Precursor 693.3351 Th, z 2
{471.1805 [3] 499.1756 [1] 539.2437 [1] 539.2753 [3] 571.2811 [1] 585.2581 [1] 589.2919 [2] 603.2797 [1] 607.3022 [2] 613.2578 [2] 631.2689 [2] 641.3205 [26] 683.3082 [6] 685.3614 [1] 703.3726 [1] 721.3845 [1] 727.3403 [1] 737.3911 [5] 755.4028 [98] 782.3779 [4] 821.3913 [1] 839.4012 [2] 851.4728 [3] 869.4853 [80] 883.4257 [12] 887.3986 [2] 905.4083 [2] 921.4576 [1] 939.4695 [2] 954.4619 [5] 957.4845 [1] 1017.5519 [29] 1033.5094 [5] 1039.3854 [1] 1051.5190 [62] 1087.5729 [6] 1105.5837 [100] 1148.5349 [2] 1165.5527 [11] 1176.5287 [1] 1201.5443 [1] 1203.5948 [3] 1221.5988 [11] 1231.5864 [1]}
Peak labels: 683.3082 y5; 782.3779 y6; 883.4257 y7; 954.4619 y8; 1033.5094 y9-H2O; 1051.5190 y9; 1148.5349 y10-NH3; 1165.5527 y10
Interpretation: GYNPATVFEMEK [90%]
Chemical formula: C62H92N14O20S | Precursor error: +16.1 ppm | Species: Clostridioides difficile | Order taken from the database: G1-Y2, F8-K12

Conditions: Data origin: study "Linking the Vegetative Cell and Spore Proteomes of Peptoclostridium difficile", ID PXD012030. The sample was obtained from Clostridioides difficile 630. The sample: strain: 630; method: 15N metabolic labelling; ZIC-HILIC fractionation; nanoLC FT-ICR MS/MS. enzyme=trypsin.